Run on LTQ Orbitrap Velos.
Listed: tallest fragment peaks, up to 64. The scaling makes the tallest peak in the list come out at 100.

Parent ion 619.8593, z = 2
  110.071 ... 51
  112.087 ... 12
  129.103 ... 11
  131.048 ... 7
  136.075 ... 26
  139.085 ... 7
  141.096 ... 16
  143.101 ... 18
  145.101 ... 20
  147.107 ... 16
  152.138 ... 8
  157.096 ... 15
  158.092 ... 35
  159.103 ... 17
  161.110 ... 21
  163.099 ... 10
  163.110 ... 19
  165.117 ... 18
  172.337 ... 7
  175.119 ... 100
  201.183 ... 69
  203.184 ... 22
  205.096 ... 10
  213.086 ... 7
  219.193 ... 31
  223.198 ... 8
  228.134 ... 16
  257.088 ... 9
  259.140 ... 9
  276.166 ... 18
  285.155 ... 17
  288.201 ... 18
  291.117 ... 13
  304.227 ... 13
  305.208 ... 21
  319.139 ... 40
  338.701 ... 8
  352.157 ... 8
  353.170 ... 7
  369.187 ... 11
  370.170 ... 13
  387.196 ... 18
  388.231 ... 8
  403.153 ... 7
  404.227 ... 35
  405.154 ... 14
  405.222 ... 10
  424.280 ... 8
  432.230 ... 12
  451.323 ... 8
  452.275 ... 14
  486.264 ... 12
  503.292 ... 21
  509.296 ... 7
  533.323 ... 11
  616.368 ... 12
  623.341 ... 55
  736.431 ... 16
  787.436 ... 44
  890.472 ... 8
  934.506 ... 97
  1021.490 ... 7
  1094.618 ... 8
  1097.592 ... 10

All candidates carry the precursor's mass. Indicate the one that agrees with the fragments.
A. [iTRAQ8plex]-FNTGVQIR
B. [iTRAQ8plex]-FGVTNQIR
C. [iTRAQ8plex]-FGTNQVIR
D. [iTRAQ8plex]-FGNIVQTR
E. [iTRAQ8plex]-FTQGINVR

Best fit: D

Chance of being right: 99%
Annotated peaks:
y1: 175.12
y2: 276.17
y3: 404.23
y4: 503.29
y5: 616.37
y7: 787.44
b1: 452.28
b2: 509.30
b3: 623.34
b4: 736.43
y1-NH3: 158.09
y2-NH3: 259.14
y3-NH3: 387.20
y4-NH3: 486.26
a1: 424.28
GNI internal: 285.16
R-NH3 immonium: 112.09
intact tag: 305.21